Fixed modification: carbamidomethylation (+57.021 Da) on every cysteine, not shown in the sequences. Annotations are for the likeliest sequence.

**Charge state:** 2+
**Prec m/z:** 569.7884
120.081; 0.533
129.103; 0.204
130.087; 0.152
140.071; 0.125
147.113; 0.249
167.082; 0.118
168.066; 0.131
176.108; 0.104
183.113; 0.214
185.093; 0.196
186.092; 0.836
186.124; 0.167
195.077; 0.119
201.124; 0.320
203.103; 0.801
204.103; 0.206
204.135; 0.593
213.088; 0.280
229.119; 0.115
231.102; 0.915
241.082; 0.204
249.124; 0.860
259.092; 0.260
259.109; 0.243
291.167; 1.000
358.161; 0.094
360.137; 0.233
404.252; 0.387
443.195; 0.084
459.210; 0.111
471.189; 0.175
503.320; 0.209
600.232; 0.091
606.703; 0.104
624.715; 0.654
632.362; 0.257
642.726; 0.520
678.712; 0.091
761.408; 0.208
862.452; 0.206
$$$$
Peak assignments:
- 120.081: F immonium
- 129.103: y1-H2O
- 130.087: y1-NH3
- 147.113: y1
- 186.124: y2-H2O
- 204.135: y2
- 249.124: a2
- 259.109: b2-H2O
- 291.167: y3
- 358.161: int. EEV
- 404.252: y4
- 459.210: int. TEEV
- 503.320: y5
- 632.362: y6
- 761.408: y7
- 862.452: y8
Best hit: EFTEEVISGK (confident)
Bonds covered: 8 of 9
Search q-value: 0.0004
Source protein: Glucose-6-phosphate isomerase (MGAL_10B071331, A0A8B6H328)
Taxon: Mytilus galloprovincialis
Observed mass: 1137.562 Da
Order taken from the database: E1-F2

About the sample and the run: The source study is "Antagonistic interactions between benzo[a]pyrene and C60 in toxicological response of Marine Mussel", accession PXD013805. The sample was taken from Mytilus galloprovincialis. Marine mussels were exposed for 3 days to benzo[a]pyrene, fullerene (nC60) or mixtures of benzo[a]pyrene with 1 mg/L nC60, against a DMSO vehicle control, to study the interaction of the two contaminants. Label-free shotgun proteomics of digestive gland tissue (3 pooled mussels per replicate) was used alongside DNA damage biomarkers and chemical uptake measurements. Recorded for this sample: material: digestive gland. The digesting enzyme was trypsin. Acquired on LTQ Orbitrap Velos.